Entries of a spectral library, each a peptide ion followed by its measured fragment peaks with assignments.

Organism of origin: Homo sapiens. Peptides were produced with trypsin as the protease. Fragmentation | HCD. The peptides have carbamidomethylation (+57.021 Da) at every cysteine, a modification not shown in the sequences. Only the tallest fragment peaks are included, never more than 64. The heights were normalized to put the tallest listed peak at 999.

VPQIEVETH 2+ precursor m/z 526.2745
101.071	154	imm(Q)
102.055	125	imm(E)
110.071	981	imm(H)
115.087	120	?
120.081	479	?
129.066	64	?
129.102	466	?
130.086	131	?
136.076	317	?
138.065	75	y1-H2O
143.082	73	?
147.113	232	?
156.077	987	y1
169.134	181	a2
173.092	142	?
173.128	63	?
187.144	99	?
197.128	217	b2
198.123	108	?
199.180	73	?
201.086	94	?
215.139	114	?
223.107	91	?
226.118	365	?
239.114	132	y2-H2O
251.151	67	?
257.124	229	y2
266.161	440	?
284.171	948	?
334.185	81	?
339.203	102	internal PQI
362.182	345	?
369.182	144	?
380.193	999	?
386.167	65	y3
397.257	174	?
398.202	205	?
410.700	105	?
413.200	63	?
419.206	79	y7-H2O^2
419.704	133	y7-NH3^2
452.760	70	?
466.756	195	?
468.229	203	y8-NH3^2
470.228	89	?
476.740	738	y8^2
485.236	108	y4
490.277	121	?
491.262	84	?
508.287	956	?
517.779	226	?
582.300	100	?
596.262	87	y5-H2O
600.299	82	?
614.278	139	y5
695.396	89	?
727.362	318	y6
731.400	69	?
737.352	79	?
825.394	62	?
837.412	77	y7-H2O
838.396	205	y7-NH3
850.434	66	?
855.418	103	y7
Estimated probability: 99%